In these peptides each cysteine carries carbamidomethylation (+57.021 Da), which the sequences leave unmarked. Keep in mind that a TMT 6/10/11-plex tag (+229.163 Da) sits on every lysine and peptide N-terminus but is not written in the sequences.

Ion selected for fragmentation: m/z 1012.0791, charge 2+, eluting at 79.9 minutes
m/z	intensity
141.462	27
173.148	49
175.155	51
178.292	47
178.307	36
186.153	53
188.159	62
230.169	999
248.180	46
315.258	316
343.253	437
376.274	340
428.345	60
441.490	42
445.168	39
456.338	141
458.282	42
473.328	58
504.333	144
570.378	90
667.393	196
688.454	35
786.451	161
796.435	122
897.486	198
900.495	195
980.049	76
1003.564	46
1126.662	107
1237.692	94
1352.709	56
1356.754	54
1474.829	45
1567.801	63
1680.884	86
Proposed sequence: IINTDNLLTEYQK [confident, 99%]
Mods: only the fixed ones | Formula: C85[13C]8H153N19[15N]2O28 | Cleavages seen: 11 of 12 | Observed mass: 2022.144 Da
Annotated peaks:
intact tag: 230.17
a1: 315.26
b1: 343.25
y1: 376.27
a2: 428.35
NTDN internal: 445.17
b2: 456.34
y2: 504.33
b3: 570.38
y3: 667.39
b5: 786.45
y4: 796.44
y5: 897.49
b6: 900.50
precursor-NH3++: 1003.56
b8: 1126.66
y8: 1237.69
y9: 1352.71
b10: 1356.75
y11: 1567.80
y12: 1680.88

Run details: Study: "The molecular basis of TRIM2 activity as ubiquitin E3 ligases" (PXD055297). The study covers Homo sapiens and Mus musculus. Sample conditions: method: TMT isobaric labelling, high pH reversed-phase fractionation, nanoLC-MS/MS DDA; fraction: fraction 3. Cleavage enzyme: trypsin. Fragment ions were generated by HCD.